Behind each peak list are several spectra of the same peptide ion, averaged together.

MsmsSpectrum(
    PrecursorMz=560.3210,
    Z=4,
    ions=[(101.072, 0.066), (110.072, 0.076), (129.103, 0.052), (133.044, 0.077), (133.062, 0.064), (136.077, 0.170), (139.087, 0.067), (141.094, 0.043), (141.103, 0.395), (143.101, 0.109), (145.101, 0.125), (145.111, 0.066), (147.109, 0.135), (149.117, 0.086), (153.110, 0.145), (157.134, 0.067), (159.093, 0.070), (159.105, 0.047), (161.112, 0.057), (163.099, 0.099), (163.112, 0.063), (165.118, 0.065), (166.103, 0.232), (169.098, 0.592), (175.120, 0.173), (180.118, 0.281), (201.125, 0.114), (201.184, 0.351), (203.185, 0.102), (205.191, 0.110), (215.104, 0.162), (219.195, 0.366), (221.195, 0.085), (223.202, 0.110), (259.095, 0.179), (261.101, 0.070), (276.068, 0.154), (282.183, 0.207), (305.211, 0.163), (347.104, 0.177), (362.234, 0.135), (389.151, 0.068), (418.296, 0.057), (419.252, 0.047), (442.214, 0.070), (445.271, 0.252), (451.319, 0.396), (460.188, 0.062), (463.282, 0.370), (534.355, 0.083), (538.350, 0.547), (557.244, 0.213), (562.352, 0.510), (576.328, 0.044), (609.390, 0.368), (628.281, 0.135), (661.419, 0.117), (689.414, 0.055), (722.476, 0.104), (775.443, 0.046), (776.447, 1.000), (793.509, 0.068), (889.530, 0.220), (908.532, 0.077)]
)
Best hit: (+304.21)-GTVVDIPALC(+57.02)DALASK(+304.21)
Confidence in the match: confident
Close rivals: none close
Formula: C84[13C]14H168N24[15N]2O30S
Monoisotopic mass: 2237.2551 Da
Backbone bonds with an ion: 12 of 15
Source protein: D-3-phosphoglycerate dehydrogenase (serA, P0A9T0)
Protein's organism: Escherichia coli
Fragment annotation: 776.447 b5+, 538.350 y2+, 562.352 b3+, 451.319 y1+, 463.282 b2+, 609.390 y3+, 445.271 b2-H2O+, 889.530 b6+, 557.244 int. PALC(+57.02)D, 282.183 int. IPA, 347.104 int. C(+57.02)DA, 305.211 whole tag, 362.234 b1+, 628.281 int. PALC(+57.02)DA, 661.419 b4+, 722.476 y4+, 534.355 a3+, 908.532 y6+, 133.044 C(cam) immonium, 442.214 int. PALC(+57.02), 389.151 int. LC(+57.02)D, 793.509 y5+, 460.188 int. ALC(+57.02)D

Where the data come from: Derived from Escherichia coli. Dissociation method: HCD.